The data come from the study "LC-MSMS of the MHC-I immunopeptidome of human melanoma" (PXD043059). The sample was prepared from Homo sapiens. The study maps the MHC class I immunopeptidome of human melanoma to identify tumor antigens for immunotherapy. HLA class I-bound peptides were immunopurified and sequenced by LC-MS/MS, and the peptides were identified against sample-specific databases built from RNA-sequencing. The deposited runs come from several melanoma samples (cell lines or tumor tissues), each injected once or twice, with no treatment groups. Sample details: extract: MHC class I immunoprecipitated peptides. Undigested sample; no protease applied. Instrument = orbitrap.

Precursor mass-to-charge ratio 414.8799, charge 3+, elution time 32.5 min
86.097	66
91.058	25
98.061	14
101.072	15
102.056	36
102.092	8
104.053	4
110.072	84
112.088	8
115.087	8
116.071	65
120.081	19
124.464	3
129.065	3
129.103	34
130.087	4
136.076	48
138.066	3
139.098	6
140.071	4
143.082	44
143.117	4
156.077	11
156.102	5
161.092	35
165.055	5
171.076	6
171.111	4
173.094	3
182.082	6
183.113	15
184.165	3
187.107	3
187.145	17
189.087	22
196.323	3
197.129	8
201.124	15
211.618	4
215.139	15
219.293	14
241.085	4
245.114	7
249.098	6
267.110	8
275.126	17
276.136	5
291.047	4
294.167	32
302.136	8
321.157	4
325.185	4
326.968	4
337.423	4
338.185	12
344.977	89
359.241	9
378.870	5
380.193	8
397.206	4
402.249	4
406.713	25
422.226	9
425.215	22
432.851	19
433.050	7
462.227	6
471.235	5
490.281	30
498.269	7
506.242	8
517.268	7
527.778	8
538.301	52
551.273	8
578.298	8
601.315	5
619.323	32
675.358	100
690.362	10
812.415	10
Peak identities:
mz,ion
182.082,y1
338.185,y2
425.215,y3
538.301,y4
675.358,y5
812.415,y6
406.713,y6^2
471.235,y7^2
527.778,y8^2
578.298,y9^2
189.087,b2
321.157,y2-NH3
462.227,y7-H2O^2
171.076,b2-H2O
161.092,a2
380.193,int(LEH)
86.097,imm L/I
102.056,imm E
110.072,imm H
112.088,imm R-NH3
136.076,imm Y
Assignment: STLEHHLSRY, 99%
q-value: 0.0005
Protein match: BOS complex subunit NCLN (NCLN, Q969V3)
Location: 477-486